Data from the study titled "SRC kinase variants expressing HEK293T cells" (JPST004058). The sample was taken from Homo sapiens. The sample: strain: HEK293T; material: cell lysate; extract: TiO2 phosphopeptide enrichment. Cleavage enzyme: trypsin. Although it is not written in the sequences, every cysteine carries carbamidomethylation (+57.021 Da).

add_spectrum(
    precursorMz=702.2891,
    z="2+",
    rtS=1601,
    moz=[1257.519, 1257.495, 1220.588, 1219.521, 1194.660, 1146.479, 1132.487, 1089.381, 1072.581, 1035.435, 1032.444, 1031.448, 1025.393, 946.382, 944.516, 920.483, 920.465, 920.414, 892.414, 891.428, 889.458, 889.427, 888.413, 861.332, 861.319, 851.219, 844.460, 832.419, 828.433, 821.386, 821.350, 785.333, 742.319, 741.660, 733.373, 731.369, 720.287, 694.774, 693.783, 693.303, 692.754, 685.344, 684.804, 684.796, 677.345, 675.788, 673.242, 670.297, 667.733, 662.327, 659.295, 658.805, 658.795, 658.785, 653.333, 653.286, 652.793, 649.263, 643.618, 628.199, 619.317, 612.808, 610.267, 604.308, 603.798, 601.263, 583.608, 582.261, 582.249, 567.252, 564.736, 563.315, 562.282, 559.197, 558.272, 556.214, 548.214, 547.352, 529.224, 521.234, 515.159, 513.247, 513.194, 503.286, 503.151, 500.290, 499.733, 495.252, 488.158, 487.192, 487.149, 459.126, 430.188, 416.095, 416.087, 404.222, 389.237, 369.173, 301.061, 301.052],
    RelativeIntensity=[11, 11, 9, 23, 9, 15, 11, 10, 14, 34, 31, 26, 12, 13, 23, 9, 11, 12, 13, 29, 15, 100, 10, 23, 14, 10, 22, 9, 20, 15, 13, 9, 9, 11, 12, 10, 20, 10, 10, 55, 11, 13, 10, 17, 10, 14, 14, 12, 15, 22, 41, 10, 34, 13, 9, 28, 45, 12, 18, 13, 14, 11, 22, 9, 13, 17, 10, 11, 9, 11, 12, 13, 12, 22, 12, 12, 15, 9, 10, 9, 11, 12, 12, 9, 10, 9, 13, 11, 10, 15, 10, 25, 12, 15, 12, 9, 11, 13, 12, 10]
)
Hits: {"Y(+79.97)GDVPCLDQTR": "90%"}
Formula: C55H87N16O23PS; Monoisotopic mass: 1402.5588 Da; Precursor error: +3.4 ppm; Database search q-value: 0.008; Source protein: Tyrosine-protein phosphatase non-receptor type 9 (PTPN9, P43378); Protein positions: 333-343; Organism: Homo sapiens; Measured neutral mass: 1402.564 Da
Ion assignments: 301.061: b2; 404.222: y3; 416.087: b3; 515.159: b4; 693.783: precursor-NH3++; 889.427: y7